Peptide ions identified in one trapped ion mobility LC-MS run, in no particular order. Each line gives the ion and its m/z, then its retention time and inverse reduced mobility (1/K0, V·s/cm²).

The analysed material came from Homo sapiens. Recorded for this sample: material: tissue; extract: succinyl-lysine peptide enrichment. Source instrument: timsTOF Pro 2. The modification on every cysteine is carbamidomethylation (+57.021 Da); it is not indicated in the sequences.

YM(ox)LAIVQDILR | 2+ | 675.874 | 55.0 min | 0.998
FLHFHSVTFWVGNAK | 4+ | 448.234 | 43.6 min | 0.788
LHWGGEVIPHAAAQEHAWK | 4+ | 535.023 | 28.6 min | 0.839
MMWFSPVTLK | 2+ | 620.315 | 53.8 min | 0.957
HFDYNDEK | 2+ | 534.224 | 8.2 min | 0.899
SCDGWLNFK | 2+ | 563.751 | 39.7 min | 0.895
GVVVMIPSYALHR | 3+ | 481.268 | 42.4 min | 0.838
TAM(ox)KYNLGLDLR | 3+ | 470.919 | 30.8 min | 0.820
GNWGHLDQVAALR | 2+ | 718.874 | 33.3 min | 1.005
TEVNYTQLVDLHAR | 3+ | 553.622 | 36.7 min | 0.851
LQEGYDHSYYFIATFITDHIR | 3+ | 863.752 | 57.4 min | 1.102
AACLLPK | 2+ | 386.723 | 19.4 min | 0.761
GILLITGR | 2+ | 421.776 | 37.8 min | 0.810
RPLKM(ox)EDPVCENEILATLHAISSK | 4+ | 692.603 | 47.4 min | 0.953
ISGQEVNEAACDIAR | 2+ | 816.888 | 26.2 min | 1.047
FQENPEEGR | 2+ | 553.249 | 9.2 min | 0.866
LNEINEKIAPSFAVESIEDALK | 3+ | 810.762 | 54.9 min | 0.995
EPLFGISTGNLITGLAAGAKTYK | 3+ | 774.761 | 54.8 min | 1.047
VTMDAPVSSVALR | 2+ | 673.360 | 35.1 min | 0.974
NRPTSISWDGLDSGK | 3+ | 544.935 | 28.7 min | 0.839
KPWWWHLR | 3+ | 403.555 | 33.6 min | 0.743
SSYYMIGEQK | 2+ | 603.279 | 24.2 min | 0.927
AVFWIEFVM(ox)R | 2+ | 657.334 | 57.0 min | 0.967
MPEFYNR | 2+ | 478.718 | 23.2 min | 0.825
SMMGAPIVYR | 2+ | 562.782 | 33.3 min | 0.875
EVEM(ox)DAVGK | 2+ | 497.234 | 7.7 min | 0.832
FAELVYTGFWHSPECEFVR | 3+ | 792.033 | 52.8 min | 0.913
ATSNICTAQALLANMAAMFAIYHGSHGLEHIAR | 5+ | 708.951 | 59.7 min | 0.983
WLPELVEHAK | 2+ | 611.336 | 35.4 min | 0.969
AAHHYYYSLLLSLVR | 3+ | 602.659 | 50.9 min | 0.897
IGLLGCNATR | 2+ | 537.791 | 27.0 min | 0.885
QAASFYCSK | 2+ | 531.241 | 13.5 min | 0.845
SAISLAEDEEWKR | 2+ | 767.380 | 28.1 min | 1.090
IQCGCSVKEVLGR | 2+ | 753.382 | 20.0 min | 1.050
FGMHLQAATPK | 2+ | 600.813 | 22.1 min | 0.946
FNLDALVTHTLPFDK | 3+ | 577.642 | 54.8 min | 0.821
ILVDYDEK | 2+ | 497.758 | 22.4 min | 0.856
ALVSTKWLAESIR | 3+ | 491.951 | 41.9 min | 0.818
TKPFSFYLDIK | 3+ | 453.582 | 45.0 min | 0.805
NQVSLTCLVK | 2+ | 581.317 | 34.5 min | 0.948
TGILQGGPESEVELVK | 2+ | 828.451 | 41.8 min | 1.126
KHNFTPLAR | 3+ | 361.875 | 9.2 min | 0.751
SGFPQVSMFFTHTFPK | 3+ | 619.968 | 53.7 min | 0.922
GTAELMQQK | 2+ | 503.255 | 12.2 min | 0.838
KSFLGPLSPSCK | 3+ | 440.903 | 28.5 min | 0.766
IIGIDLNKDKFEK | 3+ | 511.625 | 40.2 min | 0.822
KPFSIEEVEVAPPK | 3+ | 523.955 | 35.1 min | 0.871
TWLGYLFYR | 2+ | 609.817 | 55.6 min | 0.956
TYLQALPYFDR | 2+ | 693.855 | 49.0 min | 1.007
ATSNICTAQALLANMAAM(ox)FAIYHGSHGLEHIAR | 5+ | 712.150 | 56.7 min | 0.966